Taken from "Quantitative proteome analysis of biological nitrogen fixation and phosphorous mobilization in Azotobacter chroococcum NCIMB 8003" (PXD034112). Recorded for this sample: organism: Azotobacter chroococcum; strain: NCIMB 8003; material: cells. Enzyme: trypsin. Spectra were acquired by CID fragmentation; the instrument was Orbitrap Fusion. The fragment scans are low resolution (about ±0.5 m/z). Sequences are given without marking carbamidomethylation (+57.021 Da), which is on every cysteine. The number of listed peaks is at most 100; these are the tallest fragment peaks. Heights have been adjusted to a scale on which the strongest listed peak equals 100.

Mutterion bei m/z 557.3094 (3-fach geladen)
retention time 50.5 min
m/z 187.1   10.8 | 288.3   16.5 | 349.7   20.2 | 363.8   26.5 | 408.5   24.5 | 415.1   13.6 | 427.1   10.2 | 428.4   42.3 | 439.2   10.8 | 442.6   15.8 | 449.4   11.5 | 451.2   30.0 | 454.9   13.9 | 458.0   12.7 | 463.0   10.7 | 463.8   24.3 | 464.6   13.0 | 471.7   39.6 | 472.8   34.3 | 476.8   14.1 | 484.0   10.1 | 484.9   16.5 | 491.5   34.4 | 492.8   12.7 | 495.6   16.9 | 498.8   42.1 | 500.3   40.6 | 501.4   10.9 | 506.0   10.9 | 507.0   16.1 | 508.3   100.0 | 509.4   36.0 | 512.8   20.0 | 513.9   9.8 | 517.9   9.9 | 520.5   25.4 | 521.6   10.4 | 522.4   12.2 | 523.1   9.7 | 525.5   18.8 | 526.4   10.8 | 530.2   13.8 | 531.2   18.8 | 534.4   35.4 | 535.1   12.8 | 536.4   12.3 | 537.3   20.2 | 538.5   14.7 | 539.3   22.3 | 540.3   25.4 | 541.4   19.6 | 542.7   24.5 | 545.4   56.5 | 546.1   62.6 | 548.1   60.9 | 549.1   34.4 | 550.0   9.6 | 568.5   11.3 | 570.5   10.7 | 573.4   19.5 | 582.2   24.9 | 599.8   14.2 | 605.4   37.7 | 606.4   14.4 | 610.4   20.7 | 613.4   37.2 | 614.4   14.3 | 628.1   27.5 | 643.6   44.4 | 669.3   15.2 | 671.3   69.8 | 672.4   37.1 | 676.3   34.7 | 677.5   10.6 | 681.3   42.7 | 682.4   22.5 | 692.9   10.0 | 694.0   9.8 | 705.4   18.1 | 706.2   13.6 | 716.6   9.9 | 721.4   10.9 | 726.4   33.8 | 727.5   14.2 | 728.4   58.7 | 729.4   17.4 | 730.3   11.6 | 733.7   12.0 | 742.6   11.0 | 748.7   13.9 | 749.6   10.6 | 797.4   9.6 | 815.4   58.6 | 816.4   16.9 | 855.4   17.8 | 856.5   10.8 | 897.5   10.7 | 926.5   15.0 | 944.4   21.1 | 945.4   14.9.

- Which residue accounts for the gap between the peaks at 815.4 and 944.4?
  Between the peaks lies a gap of 129.0, matching glutamate (E), for which the residue mass is 129.0.

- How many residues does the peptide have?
  Residue count: 15.

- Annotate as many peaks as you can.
  288.3	y2 +LR
451.2	y3 +Y
508.3	y4 +G
671.3	y5 +Y
728.4	y6 +G
815.4	y7 +S
408.5	y7^2
944.4	y8 +E
742.6	y13^2
187.1	b2 +SV
613.4	b6
726.4	b7 +L
363.8	b7^2
855.4	b8 +E
428.4	b8^2
471.7	b9^2 +S
610.4	b12^2 +GYG
500.3	b10^2 or b5
509.4	y4 M+1
614.4	b6 M+1
672.4	y5 M+1
727.5	b7 M+1
729.4	y6 M+1
816.4	y7 M+1
856.5	b8 M+1
945.4	y8 M+1

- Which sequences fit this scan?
  SVKGQLLESGYGYLR
Confidence: 99%